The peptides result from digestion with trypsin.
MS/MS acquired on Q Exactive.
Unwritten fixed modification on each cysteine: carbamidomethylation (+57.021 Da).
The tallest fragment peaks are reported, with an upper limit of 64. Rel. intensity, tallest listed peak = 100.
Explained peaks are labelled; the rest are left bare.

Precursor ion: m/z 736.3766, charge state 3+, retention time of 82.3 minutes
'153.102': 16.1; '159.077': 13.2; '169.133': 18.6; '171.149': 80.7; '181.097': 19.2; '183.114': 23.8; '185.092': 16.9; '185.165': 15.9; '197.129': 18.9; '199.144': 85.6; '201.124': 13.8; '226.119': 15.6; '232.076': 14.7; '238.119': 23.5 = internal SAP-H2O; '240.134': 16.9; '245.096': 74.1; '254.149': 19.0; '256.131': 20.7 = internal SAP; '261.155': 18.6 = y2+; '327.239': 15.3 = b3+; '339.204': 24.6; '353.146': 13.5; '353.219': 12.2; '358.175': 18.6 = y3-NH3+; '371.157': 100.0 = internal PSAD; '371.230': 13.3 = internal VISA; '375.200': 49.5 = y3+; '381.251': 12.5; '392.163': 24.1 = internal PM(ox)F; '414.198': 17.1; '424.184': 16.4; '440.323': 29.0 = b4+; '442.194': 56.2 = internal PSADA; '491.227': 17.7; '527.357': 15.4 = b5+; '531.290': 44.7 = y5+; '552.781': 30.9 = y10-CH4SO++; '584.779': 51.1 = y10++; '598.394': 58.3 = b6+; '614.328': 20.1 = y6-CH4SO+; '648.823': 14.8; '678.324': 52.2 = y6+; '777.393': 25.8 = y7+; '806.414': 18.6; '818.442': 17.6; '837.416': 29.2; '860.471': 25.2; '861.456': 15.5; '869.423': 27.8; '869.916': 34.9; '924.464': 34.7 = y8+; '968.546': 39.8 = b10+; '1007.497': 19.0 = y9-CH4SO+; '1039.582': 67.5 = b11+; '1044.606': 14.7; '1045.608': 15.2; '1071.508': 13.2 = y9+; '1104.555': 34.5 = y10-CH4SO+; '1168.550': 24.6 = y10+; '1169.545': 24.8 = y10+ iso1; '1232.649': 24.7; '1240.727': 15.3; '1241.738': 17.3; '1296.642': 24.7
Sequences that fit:
* KVVISAPSADAPM(ox)FVM(ox)GVNNK, 0.99
Modifications: oxidation on M13 and oxidation on M16; Formula: C96H159N25O30S2; Theoretical neutral mass: 2206.1126 Da; Cleavages seen: 13 of 20; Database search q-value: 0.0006; Neutral mass: 2206.108 Da; Order not shown by the fragments: K1-V3, P7-D10, G17-V18, N20-K21